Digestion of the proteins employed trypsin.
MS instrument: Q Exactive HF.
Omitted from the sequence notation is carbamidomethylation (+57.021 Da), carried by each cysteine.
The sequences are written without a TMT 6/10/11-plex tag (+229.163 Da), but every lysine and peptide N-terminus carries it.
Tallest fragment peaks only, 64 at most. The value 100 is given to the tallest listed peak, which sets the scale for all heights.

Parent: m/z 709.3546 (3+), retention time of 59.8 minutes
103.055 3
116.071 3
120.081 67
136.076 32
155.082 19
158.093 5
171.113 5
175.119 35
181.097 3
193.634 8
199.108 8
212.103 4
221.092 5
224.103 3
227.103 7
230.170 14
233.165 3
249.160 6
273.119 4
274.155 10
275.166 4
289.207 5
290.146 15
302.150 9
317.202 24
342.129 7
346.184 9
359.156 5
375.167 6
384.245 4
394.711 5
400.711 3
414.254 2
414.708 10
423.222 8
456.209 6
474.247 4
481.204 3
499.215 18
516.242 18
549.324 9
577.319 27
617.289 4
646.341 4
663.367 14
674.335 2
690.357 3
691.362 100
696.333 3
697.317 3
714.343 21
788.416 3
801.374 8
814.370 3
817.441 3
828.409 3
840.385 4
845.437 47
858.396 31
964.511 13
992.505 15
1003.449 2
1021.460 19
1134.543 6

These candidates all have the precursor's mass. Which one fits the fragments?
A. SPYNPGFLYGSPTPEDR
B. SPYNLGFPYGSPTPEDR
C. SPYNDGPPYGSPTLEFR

A = SPYNPGFLYGSPTPEDR.

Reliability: 0.99
Identified fragments:
- y1 +R, 175.119
- y2 +D, 290.146
- y4 +PE, 516.242
- y5 +T, 617.289
- y6 +P, 714.343
- y7 +S, 801.374
- y8 +G, 858.396
- y9 +Y, 1021.460
- y10 +L, 1134.543
- b1 +S, 317.202
- b2 +P, 414.254
- b3 +Y, 577.319
- b4 +N, 691.362
- b5 +P, 788.416
- b6 +G, 845.437
- b7 +F, 992.505
- y1-17, 158.093
- y2-17, 273.119
- y4-17, 499.215
- y6-18, 696.333
- y6-17, 697.317
- y8-18, 840.385
- y9-18, 1003.449
- b4-17, 674.335
- b6-17, 828.409
- a1, 289.207
- a3, 549.324
- a4, 663.367
- a6, 817.441
- a7, 964.511
- int PG, 155.082
- int PT-28, 171.113
- int PT-18, 181.097
- int PT, 199.108
- int NP, 212.103
- int YG, 221.092
- int PE, 227.103
- int PGF, 302.150
- int PED, 342.129
- int PYN, 375.167
- F immonium, 120.081
- Y immonium, 136.076
- tag ion, 230.170